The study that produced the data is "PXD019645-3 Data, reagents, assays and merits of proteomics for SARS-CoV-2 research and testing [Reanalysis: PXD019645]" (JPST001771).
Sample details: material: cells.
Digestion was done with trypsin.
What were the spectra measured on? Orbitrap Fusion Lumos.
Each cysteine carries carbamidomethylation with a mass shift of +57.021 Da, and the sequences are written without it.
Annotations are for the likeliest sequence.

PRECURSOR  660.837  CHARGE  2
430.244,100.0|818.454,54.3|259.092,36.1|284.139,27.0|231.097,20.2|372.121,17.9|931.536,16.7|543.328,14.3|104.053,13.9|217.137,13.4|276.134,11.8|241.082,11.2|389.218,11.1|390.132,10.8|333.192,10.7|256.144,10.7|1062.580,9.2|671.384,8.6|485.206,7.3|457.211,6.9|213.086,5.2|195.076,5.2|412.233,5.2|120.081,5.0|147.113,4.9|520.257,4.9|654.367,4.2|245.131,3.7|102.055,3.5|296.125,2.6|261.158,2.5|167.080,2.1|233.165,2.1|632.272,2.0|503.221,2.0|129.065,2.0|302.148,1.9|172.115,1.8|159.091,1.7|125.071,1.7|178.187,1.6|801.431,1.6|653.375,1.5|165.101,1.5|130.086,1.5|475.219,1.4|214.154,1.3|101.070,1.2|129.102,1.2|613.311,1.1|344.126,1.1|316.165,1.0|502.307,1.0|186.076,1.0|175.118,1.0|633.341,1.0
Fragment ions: 147.113 = y1, 333.192 = y2, 430.244 = y3, 543.328 = y4, 671.384 = y5, 818.454 = y6, 931.536 = y7, 1062.580 = y8, 259.092 = b2, 390.132 = b3, 503.221 = b4, 129.102 = y1-H2O, 130.086 = y1-NH3, 316.165 = y2-NH3, 412.233 = y3-H2O, 801.431 = y6-NH3, 241.082 = b2-H2O, 372.121 = b3-H2O, 485.206 = b4-H2O, 632.272 = b5-H2O, 102.055 = a1, 231.097 = a2, 475.219 = a4, 217.137 = internal MI-CO, 233.165 = internal IF-CO, 245.131 = internal MI, 256.144 = internal PW-CO, 261.158 = internal IF, 276.134 = internal FQ, 284.139 = internal PW, 389.218 = internal IFQ, 520.257 = internal MIFQ, 101.070 = imm(Q), 104.053 = imm(M), 120.081 = imm(F), 159.091 = imm(W)
Candidates:
1. EEMIFQIPWK (prob. 99%)
Calculated monoisotopic mass: 1319.6584 Da
Cleavages seen: 8 of 9
Observed mass: 1319.659 Da
Stretches of unproven order: none